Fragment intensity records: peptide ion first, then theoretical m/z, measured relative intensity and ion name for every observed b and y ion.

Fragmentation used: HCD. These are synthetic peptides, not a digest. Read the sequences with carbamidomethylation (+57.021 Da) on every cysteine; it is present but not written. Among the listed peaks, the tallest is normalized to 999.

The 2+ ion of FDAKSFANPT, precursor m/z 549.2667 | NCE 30
120.066 20 y1
217.118 999 y2
263.103 120 b2
331.161 30 y3
334.140 30 b3
384.190 10 b7(2+)
441.211 20 b8(2+)
462.235 30 b4
549.267 50 y5
696.335 30 b6
764.394 10 y7
767.372 110 b7
835.431 40 y8
881.415 180 b8
950.458 20 y9

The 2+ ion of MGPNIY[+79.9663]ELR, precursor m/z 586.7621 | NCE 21
175.119 50 y1
189.069 20 b2
286.122 10 b3
288.203 90 y2
400.165 30 b4
417.246 20 y3
492.731 999 y7(2+)
513.249 90 b5
521.242 400 y8(2+)
660.275 310 y4
773.359 80 y5
885.321 60 b7
887.402 30 y6
984.455 40 y7
998.405 10 b8
1041.476 70 y8

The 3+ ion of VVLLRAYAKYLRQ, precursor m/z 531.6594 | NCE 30
147.076 40 y1
199.144 120 b2
354.214 30 y5(2+)
416.262 40 y3
579.325 130 y4
584.833 20 y9(2+)
589.358 10 b10(2+)
641.375 130 y10(2+)
652.450 10 b6
697.917 999 y11(2+)
707.420 40 y5
747.451 310 y12(2+)
778.457 20 y6
815.514 20 b7
886.551 40 b8

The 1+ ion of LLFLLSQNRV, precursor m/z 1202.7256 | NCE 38
227.175 759 b2
274.187 50 y2
374.244 999 b3
388.230 50 y3
487.328 270 b4
516.289 30 y4
600.412 30 b5
603.321 50 y5
687.444 20 b6
716.405 50 y6
815.503 20 b7
829.489 20 y7
976.557 30 y8
1085.647 110 b9

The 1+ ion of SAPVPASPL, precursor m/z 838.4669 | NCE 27
229.155 110 y2
256.129 190 b3
316.187 90 y3
355.198 120 b4
452.250 110 b5
484.277 999 y5
523.287 60 b6
610.320 240 b7
680.398 210 y7